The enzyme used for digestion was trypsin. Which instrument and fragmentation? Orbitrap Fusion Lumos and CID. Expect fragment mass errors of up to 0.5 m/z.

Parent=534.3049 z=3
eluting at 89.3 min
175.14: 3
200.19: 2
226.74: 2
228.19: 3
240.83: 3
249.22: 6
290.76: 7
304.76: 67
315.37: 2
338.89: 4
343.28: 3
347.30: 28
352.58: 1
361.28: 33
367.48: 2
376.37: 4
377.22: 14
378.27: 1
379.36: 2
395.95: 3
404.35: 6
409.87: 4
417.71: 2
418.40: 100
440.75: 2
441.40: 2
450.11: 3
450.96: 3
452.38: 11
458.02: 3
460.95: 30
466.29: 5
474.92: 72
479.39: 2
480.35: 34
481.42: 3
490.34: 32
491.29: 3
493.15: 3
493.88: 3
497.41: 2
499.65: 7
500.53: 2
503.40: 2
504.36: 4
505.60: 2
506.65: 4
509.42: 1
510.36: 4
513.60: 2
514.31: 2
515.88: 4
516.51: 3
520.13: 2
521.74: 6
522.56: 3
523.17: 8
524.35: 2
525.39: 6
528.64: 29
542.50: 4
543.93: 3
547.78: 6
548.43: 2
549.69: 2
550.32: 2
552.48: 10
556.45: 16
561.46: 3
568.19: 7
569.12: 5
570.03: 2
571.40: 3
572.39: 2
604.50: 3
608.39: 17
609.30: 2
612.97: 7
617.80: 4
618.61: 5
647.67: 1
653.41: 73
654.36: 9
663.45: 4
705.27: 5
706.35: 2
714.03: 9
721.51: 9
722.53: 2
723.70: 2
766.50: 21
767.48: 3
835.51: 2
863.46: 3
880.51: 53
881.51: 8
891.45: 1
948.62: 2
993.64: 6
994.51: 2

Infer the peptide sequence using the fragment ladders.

Since the precursor at m/z 534.3049 has charge 3+, its neutral mass is 1599.893 Da.

y series, read from the C-terminus, beginning at water plus a proton (19.018):
y1 175.14: +156.12 = R
y3 377.22: +202.08 = a gap (could be A + M, or D + S, or T + T, in either order)
y4 490.34: +113.12 = L/I
y5 653.41: +163.07 = Y
y6 766.50: +113.09 = L/I
y7 880.51: +114.01 = N
y8 993.64: +113.13 = L/I
From the final y ion to the full peptide (MH+): 607.26 = a gap of unknown composition

The b-ion series, read from the N-terminus, with a start of 1.007 (one proton):
b1 343.28: +342.27 = L/I with the terminal +229.16
b2 480.35: +137.07 = H
b3 608.39: +128.04 = Q
b4 721.51: +113.12 = L/I
b5 835.51: +114.00 = N
b6 948.62: +113.11 = L/I

So far the sequence reads (+229.16)-LHQLNLYL[gap 202.08]R, with masses in place of the unread parts. Leu and Ile weigh the same, so both are written L.

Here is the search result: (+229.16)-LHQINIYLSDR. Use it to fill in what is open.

202.08 Da is SD, whose residues add up to 202.059.
Calculated mass 1599.894 Da; observed 1599.893 Da.

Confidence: 0.99
Annotated peaks: 175.14 y1, 304.76 b3^2, 343.28 b1, 361.28 b4^2, 377.22 y3, 378.27 y3+i, 418.40 b5^2, 452.38 a2, 474.92 b6^2, 480.35 b2, 481.42 b2+i, 490.34 y4, 491.29 y4+i, 497.41 y8^2, 528.64 p-H2O^3, 552.48 y9-H2O^2, 556.45 b7^2, 561.46 y9^2, 608.39 b3, 609.30 b3+i, 612.97 b8^2, 653.41 y5, 654.36 y5+i, 714.03 b10^2, 721.51 b4, 722.53 b4+i, 766.50 y6, 767.48 y6+i, 835.51 b5, 880.51 y7, 881.51 y7+i, 948.62 b6, 993.64 y8, 994.51 y8+i